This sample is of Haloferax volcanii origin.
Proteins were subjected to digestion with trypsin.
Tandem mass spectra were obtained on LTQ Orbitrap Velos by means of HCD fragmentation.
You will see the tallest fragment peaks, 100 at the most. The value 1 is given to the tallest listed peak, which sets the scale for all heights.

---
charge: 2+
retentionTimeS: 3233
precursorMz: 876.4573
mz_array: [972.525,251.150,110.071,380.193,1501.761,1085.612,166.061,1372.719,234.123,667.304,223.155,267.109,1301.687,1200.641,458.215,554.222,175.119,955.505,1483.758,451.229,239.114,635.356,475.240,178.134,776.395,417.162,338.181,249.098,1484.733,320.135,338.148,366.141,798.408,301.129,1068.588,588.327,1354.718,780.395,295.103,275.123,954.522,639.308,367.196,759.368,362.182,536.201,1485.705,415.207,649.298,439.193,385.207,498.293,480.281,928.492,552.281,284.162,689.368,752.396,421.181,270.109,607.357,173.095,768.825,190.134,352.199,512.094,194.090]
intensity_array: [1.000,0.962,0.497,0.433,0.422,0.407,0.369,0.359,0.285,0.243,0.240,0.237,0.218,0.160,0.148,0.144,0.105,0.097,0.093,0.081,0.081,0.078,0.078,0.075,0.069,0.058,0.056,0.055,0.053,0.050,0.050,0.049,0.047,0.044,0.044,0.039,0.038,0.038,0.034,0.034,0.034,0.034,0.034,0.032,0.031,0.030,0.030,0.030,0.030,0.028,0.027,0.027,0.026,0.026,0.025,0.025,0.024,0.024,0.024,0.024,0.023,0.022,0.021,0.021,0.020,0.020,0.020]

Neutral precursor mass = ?
It is 1750.900 Da, since (m/z − 1.00728) × 2 gives that value.

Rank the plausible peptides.
LHEATDIPVSTIHYR - 99%

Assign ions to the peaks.
| m/z | ion |
|---|---|
| 175.119 | y1 |
| 338.181 | y2 |
| 475.240 | y3 |
| 588.327 | y4 |
| 689.368 | y5 |
| 776.395 | y6 |
| 972.525 | y8 |
| 1085.612 | y9 |
| 1200.641 | y10 |
| 1301.687 | y11 |
| 1372.719 | y12 |
| 1501.761 | y13 |
| 251.150 | b2 |
| 380.193 | b3 |
| 451.229 | b4 |
| 552.281 | b5 |
| 667.304 | b6 |
| 780.395 | b7 |
| 458.215 | y3-NH3 |
| 954.522 | y8-H2O |
| 955.505 | y8-NH3 |
| 1068.588 | y9-NH3 |
| 1354.718 | y12-H2O |
| 1483.758 | y13-H2O |
| 1484.733 | y13-NH3 |
| 362.182 | b3-H2O |
| 649.298 | b6-H2O |
| 223.155 | a2 |
| 352.199 | a3 |
| 639.308 | a6 |
| 752.396 | a7 |
| 239.114 | int(HE-CO) |
| 249.098 | int(HE-H2O) |
| 267.109 | int(HE) |
| 284.162 | int(PVS) |
| 301.129 | int(HY) |
| 320.135 | int(HEA-H2O) |
| 338.148 | int(HEA) |
| 385.207 | int(PVST) |
| 417.162 | int(EATD) |
| 439.193 | int(HEAT) |
| 498.293 | int(PVSTI) |
| 110.071 | imm H |

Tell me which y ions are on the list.
y1, y2, y3, y4, y5, y6, y8, y9, y10, y11, y12 and y13.

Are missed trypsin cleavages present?
No.

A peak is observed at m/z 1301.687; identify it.
m/z 1301.687 represents y11, namely the last 11 residues (TDIPVSTIHYR), charge 1+.

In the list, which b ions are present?
b2, b3, b4, b5, b6 and b7.